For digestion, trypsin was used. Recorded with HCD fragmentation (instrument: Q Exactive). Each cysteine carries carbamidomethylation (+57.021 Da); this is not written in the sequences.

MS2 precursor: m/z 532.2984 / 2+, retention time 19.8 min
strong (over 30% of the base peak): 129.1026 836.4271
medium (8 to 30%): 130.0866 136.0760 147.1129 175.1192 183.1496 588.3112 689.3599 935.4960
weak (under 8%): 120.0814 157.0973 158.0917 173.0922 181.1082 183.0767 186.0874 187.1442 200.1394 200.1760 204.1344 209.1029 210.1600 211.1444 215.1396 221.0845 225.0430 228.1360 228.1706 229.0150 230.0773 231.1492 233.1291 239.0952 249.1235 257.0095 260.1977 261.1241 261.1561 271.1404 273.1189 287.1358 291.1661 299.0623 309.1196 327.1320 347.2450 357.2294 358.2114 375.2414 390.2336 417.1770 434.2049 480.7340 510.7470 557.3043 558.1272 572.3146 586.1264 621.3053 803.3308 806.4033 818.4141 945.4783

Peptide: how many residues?
A total of 9 residues.

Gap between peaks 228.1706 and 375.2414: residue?
gap=147.0708; residue=phenylalanine (F); residue mass=147.0684

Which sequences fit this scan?
KVFTGQIDR
Match confidence: near certain
Could also be: none

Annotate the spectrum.
y1+ at 175.1192, y5+ at 588.3112, y6+ at 689.3599, y7+ at 836.4271, y8+ at 935.4960, b2+ at 228.1706, b3+ at 375.2414, y1-NH3+ at 158.0917, y2-NH3+ at 273.1189, y7-H2O+ at 818.4141, b2-H2O+ at 210.1600, b2-NH3+ at 211.1444, b3-H2O+ at 357.2294, b3-NH3+ at 358.2114, a2+ at 200.1760, a3+ at 347.2450, internal-TGQ at 287.1358, internal-FTGQ at 434.2049, imm. F at 120.0814

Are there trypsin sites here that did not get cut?
Uncut after K1; total 1.